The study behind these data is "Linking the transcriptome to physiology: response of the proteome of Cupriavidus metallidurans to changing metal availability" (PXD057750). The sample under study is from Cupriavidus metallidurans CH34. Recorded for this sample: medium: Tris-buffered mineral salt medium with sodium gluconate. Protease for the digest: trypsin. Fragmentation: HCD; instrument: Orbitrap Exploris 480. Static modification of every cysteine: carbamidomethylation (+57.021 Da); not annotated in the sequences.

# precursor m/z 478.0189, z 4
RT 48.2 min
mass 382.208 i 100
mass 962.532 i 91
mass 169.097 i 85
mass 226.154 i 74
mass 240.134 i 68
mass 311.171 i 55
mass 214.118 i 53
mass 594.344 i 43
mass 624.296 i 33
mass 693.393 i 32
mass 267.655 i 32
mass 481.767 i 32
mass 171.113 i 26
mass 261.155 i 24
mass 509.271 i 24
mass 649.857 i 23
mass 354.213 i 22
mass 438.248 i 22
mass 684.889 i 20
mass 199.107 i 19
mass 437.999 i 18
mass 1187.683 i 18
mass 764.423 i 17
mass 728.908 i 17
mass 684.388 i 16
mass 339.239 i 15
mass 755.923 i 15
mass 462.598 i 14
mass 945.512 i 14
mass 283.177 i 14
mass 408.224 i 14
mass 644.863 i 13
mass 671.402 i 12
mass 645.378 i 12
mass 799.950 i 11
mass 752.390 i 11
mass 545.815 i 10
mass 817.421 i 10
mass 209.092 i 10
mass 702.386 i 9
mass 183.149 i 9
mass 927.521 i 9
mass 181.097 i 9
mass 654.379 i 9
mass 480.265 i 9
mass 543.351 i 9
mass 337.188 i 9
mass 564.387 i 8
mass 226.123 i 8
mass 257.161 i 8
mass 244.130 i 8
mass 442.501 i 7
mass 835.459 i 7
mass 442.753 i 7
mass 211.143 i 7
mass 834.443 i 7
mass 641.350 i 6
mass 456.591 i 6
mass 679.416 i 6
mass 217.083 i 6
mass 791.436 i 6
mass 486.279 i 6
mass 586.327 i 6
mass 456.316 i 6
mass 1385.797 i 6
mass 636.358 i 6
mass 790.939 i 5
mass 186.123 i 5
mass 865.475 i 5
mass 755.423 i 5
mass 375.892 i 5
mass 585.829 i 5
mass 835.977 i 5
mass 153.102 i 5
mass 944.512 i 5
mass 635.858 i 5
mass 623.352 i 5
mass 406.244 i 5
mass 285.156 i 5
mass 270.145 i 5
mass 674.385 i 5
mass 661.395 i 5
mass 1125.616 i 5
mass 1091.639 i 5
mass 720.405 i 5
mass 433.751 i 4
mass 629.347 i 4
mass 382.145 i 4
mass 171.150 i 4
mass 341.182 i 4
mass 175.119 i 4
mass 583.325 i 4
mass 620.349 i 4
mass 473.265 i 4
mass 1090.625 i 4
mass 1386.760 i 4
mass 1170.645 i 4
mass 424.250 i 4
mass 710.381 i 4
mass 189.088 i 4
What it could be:
1. AAPAAAAPTPKPLKDTFNK	good
Molecular formula: C87H141N23O25 | Monoisotopic mass: 1908.0469 Da | Explained intensity: 79% | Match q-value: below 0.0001 | Source protein: Histone-like DNA-binding protein (Rmet_4742, Q1LE22) | Position in protein: 117-135 | Protein's organism: Cupriavidus metallidurans | Residues the ladder does not order: N18-K19
Assigned peaks: 169.097 AP internal, 171.113 PT-CO internal, 181.097 PT-H2O internal, 183.149 PL-CO internal, 189.088 DT-CO internal, 199.107 PT internal, 211.143 PL internal, 214.118 AAA internal, 217.083 DT internal, 226.154 PK internal, 240.134 b3, 244.130 y2-NH3, 261.155 y2, 270.145 APT internal, 283.177 a4, 285.156 AAAA internal, 311.171 b4, 339.239 KPL internal, 341.182 AAPT internal, 354.213 a5, 382.208 b5, 408.224 y3, 442.501 y17 4+, 442.753 y17 4+ iso1, 462.598 y12 3+, 481.767 y8 2+, 486.279 y13 3+, 509.271 y4, 545.815 y9 2+, 564.387 PKPLK internal, 585.829 y10-NH3 2+, 586.327 y10-NH3 2+ iso1, 594.344 y10 2+, 624.296 y5, 635.858 y11-H2O 2+, 636.358 y11-NH3 2+, 644.863 y11 2+, 679.416 PKPLKD internal, 684.388 y12-H2O 2+, 684.889 y12-NH3 2+, 693.393 y12 2+, 702.386 PLKDTF internal, 720.405 y13-NH3 2+, 728.908 y13 2+, 752.390 y6, 755.423 y14-H2O 2+, 755.923 y14-NH3 2+, 764.423 y14 2+, 790.939 y15-H2O 2+, 791.436 y15-NH3 2+, 799.950 y15 2+, 835.459 y16 2+, 865.475 y7, 944.512 y8-H2O, 945.512 y8-NH3, 962.532 y8, 1090.625 y9, 1170.645 y10-NH3, 1187.683 y10, 1385.797 y12